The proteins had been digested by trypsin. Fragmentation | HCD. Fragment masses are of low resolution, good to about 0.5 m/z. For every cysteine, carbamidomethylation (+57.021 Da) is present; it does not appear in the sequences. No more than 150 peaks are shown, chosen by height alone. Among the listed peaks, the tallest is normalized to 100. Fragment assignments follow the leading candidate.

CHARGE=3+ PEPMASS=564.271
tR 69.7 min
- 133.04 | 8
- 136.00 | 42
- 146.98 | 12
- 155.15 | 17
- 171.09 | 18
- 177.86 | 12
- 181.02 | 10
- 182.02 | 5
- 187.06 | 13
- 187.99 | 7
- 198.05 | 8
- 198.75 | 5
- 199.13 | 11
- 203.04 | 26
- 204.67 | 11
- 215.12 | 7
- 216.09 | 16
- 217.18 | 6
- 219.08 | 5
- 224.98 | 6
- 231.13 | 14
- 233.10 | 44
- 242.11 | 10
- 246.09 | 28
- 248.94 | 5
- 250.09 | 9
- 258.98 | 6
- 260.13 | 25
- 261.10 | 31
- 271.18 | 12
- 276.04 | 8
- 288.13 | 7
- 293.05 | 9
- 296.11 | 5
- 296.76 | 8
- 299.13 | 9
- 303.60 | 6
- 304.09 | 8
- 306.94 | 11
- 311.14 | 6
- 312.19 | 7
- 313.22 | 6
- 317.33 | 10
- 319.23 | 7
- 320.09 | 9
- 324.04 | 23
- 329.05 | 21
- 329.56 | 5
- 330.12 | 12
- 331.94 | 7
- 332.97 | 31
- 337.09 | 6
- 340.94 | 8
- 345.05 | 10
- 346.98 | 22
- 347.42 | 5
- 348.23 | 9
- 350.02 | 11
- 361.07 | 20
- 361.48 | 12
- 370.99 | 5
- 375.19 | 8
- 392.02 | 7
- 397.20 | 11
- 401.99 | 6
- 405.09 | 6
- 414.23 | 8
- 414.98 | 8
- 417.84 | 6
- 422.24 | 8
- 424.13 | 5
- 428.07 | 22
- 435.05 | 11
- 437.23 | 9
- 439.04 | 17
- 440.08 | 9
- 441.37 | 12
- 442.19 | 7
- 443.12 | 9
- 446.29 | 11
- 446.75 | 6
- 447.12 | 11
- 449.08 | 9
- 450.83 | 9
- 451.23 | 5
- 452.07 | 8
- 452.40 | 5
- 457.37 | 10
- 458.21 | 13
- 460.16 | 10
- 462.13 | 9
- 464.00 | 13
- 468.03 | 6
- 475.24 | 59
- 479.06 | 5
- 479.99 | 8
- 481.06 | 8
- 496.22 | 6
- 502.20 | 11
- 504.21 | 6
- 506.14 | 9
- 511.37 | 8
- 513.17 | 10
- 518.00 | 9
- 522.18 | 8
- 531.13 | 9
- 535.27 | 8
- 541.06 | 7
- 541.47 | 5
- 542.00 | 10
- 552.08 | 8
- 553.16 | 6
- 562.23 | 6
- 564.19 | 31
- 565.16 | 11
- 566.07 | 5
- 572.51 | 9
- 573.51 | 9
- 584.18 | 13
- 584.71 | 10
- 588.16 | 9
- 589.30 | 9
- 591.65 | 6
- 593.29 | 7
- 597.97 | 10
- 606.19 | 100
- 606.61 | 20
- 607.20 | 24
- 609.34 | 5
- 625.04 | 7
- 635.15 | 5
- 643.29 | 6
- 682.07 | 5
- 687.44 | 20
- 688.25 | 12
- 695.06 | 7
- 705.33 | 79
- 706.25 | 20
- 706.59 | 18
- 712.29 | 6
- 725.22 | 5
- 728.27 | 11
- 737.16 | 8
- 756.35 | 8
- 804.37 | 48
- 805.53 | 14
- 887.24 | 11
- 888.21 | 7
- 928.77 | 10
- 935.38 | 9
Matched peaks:
y1 +K: 146.98
y2 +L: 260.13
y4 +NT: 475.24
y5 +M: 606.19
y6 +V: 705.33
y7 +V: 804.37
y8 +M: 935.38
b2 +FL: 261.10
b3 +Y: 424.13
b4 +C: 584.18
b6 +DG: 756.35
b7 +M: 887.24
y2-H2O: 242.11
y4-NH3: 458.21
a2: 233.10
imm Y: 136.00
y6 iso1: 706.25
y7 iso1: 805.53
b7 iso1: 888.21
Top candidate: FLYCDGMVVMNTLK (99%)
Elemental formula: C75H119N17O21S3
Cleavages seen: 10 of 13
Precursor neutral mass: 1689.791 Da
Order not fixed by the main ion series: F1-L2, D5-G6, N11-T12